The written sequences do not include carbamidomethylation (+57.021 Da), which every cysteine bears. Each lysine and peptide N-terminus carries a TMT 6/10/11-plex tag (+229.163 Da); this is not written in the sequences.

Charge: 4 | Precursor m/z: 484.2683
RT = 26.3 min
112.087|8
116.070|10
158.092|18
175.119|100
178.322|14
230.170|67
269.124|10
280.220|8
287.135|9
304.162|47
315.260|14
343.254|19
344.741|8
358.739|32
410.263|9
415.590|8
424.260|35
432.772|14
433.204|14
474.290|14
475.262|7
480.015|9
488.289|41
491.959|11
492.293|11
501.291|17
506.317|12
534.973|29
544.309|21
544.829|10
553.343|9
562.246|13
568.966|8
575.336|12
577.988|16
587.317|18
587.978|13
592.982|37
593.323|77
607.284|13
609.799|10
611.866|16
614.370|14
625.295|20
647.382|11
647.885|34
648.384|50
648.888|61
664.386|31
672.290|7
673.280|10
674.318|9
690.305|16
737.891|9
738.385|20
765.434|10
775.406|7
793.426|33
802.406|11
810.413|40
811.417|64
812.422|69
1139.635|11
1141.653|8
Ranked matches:
- KEMQLRQEEER, confident, 99%
Molecular formula: C75[13C]8H142N22[15N]2O26S
Theoretical neutral mass: 1933.0457 Da
Share of listed intensity explained: 38%
Cleavages seen: 10 of 10
Organism: Homo sapiens
Measured neutral mass: 1933.044 Da
Assignments: {"175.119": "y1", "230.170": "whole tag", "304.162": "y2", "488.289": "b4^2", "424.260": "b3^2", "358.739": "b2^2", "544.309": "b9^3", "158.092": "y1-NH3", "587.317": "b10^3", "501.291": "b8^3", "690.305": "y5", "433.204": "y3", "614.370": "b6-NH3^2", "562.246": "y4", "673.280": "y5-NH3", "544.829": "b5^2", "609.799": "y9^2", "287.135": "y2-NH3", "480.015": "precursor-NH3^4", "674.318": "y10^2", "415.590": "b6^3", "112.087": "imm. R-NH3", "672.290": "y5-H2O"}

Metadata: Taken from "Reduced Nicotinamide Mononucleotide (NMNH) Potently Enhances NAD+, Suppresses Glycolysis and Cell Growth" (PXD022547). The analysed material came from Homo sapiens. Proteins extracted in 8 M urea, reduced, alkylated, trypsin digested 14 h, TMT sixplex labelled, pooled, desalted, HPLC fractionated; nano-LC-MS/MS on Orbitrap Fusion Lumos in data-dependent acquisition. The protease used was trypsin. MS/MS on Orbitrap Fusion Lumos, fragmentation by HCD.